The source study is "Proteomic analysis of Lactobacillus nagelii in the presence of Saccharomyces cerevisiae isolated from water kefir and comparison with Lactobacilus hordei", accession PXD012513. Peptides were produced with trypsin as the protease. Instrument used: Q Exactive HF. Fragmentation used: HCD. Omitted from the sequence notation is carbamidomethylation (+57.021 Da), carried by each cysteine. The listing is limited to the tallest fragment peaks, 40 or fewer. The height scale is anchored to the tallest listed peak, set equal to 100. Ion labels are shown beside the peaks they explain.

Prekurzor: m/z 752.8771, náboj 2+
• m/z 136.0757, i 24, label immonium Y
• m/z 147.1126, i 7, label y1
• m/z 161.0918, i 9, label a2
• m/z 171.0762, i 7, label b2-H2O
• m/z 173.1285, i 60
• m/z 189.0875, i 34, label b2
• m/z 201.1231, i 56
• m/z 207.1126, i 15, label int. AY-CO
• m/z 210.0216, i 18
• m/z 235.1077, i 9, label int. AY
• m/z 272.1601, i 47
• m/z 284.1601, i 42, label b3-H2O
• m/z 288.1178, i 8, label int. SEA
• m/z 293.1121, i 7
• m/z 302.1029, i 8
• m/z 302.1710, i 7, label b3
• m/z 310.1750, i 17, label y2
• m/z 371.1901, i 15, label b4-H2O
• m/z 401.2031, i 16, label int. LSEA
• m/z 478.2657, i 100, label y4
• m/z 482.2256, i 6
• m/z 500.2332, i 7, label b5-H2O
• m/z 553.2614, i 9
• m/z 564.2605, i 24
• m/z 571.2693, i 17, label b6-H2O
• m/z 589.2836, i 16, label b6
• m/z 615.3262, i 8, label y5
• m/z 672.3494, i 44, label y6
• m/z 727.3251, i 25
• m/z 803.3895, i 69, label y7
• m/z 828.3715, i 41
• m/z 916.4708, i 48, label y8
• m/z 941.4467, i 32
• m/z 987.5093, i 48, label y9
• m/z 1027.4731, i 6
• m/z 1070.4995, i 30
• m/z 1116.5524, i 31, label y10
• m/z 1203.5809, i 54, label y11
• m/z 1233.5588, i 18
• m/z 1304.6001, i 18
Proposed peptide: STLSEAIMGHPAYK 99%
Molecular formula: C66H105N17O21S
Theoretical neutral mass: 1503.7392 Da
Cleavages seen: 11 of 13
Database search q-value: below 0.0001
From protein: Fe-S cluster assembly ATPase SufC (BSQ49_06985, A0A3Q8CXP5)
Observed mass: 1503.740 Da
Residues the ladder does not order: S1-T2, P11-A12
Likely also present: SLAYELTYSDNTK, charge 2, m/z 752.86; its peaks: b2 201.1231, b3 272.1601, y5 564.2605, y6 727.3251, y7 828.3715, y9 1070.4995, y10 1233.5588, y11 1304.6001